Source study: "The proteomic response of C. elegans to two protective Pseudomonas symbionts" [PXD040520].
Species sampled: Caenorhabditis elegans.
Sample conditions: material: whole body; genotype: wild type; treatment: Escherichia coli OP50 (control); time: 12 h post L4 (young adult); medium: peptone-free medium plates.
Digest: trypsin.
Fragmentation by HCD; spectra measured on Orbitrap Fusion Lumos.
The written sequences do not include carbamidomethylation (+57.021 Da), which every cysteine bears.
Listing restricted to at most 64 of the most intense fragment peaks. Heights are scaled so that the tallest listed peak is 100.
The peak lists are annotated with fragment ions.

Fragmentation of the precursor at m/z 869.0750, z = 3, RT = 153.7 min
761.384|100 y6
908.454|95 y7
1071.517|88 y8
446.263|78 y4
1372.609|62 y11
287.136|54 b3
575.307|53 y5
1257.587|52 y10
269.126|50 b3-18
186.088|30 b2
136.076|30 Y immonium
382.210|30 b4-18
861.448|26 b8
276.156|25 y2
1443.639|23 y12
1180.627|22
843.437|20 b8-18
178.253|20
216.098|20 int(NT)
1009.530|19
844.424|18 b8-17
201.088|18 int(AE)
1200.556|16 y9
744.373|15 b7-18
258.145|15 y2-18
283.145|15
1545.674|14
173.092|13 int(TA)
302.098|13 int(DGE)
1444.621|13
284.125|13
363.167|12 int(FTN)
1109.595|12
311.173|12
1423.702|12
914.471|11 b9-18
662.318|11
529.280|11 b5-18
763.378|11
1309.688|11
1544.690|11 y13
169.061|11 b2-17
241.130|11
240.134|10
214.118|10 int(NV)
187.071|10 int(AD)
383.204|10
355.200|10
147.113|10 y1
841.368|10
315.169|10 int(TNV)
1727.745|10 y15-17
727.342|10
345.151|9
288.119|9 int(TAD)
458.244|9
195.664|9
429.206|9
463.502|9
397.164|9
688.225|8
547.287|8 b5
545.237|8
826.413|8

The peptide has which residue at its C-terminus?
Lysine, i.e. K.

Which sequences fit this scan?
* ANTIFTNVAETADGEYFWEGLEK	99%

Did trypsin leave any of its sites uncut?
None present.

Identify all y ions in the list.
y1, y2, y4, y5, y6, y7, y8, y9, y10, y11, y12 and y13.

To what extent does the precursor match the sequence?
A theoretical m/z of 869.0746 puts the error at +0.4 ppm.